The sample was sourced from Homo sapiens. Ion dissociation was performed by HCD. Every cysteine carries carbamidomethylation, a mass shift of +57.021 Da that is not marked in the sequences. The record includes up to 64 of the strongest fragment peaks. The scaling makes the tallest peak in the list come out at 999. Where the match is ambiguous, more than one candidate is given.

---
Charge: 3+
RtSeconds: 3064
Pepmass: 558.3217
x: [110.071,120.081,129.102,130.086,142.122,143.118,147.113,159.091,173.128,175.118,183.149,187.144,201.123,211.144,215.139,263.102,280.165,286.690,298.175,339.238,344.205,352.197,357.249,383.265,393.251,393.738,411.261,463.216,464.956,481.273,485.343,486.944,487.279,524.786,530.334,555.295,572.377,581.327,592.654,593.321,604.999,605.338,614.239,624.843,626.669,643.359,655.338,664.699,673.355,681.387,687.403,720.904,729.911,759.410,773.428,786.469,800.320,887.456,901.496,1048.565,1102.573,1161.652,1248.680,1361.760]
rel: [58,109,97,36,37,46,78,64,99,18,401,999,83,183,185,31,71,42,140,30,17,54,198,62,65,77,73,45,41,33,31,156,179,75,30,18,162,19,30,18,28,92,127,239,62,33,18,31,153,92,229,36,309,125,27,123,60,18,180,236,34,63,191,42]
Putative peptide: TLPLSLFDVDSKPLK [99%]
Mods: none; Monoisotopic mass: 1671.9447 Da; Precursor mass error: -0.9 ppm; From protein: Ubl carboxyl-terminal hydrolase 18 (USP18, Q9UMW8); Position in protein: 193-207; Taxon: Homo sapiens; Observed mass: 1671.943 Da
Peak annotations:
120.081	immonium F
129.102	y1-H2O
130.086	y1-NH3
147.113	y1
173.128	LS-CO internal
183.149	LP-CO internal
187.144	a2
201.123	LS internal
211.144	LP internal
215.139	b2
263.102	FD internal
280.165	PLS-H2O internal
286.690	y5^2
298.175	PLS internal
339.238	y3-H2O
344.205	y6^2
357.249	y3
393.738	y7^2
411.261	LPLS internal
463.216	SLFD internal
485.343	y4
486.944	y13^3
487.279	y13^3+i
524.786	y9^2
572.377	y5
581.327	y10^2
624.843	y11^2
673.355	PLSLFD internal
681.387	y12^2
687.403	y6
720.904	y13-H2O^2
729.911	y13^2
786.469	y7
901.496	y8
1048.565	y9
1161.652	y10
1248.680	y11
1361.760	y12